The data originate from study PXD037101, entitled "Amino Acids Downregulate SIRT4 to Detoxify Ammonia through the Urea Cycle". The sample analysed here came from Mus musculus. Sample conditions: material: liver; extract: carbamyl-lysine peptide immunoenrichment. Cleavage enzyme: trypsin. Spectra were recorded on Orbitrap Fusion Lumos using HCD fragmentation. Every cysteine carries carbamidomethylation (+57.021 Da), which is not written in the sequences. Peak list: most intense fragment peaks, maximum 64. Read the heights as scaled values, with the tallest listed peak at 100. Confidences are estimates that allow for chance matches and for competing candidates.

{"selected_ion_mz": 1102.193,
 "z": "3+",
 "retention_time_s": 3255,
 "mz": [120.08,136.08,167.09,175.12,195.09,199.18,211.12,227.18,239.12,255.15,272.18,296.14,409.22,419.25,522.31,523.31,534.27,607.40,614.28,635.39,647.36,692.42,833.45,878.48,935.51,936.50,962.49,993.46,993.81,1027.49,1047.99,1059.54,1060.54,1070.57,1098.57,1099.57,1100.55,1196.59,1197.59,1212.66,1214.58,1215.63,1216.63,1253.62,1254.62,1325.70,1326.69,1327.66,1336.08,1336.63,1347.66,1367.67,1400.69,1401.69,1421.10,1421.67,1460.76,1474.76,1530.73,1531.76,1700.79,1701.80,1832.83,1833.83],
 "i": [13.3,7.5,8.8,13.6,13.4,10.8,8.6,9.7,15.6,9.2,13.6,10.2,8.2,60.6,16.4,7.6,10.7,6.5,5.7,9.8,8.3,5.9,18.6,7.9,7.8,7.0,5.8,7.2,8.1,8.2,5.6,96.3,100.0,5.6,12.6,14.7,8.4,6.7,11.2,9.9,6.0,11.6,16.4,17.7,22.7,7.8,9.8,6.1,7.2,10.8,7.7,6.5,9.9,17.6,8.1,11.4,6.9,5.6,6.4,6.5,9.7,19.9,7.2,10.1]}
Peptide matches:
- LITHGLGGEGYLNFMGN(+0.98)EFGHPEWLDFPR (65%)
- LITHGLGGEGYLNFMGNEFGHPEWLDFPR as its M+1 isotope (15%)
Measured neutral mass: 3303.557 Da
Explained peaks (first sequence): 175.12 is y1+; 272.18 is y2+; 419.25 is y3+; 534.27 is y4+; 647.36 is y5+; 833.45 is y6+; 962.49 is y7+; 1059.54 is y8+; 1196.59 is y9+; 1253.62 is y10+; 1400.69 is y11+; 1701.80 is y14+; 1832.83 is y15+; 227.18 is b2+; 522.31 is b5+; 635.39 is b6+; 692.42 is b7+; 878.48 is b9+; 935.51 is b10+; 1098.57 is b11+; 1325.70 is b13+; 255.15 is y2-NH3+; 1530.73 is y27-H2O++; 199.18 is a2+; 1070.57 is a11+; 167.09 is internal HG-CO; 195.09 is internal HG; 211.12 is internal TH-CO; 239.12 is internal TH; 296.14 is internal THG; 409.22 is internal ITHG; 120.08 is imm F; 136.08 is imm Y; 1060.54 is y8+ isotope; 1099.57 is b11+ isotope; 1254.62 is y10+ isotope; 1833.83 is y15+ isotope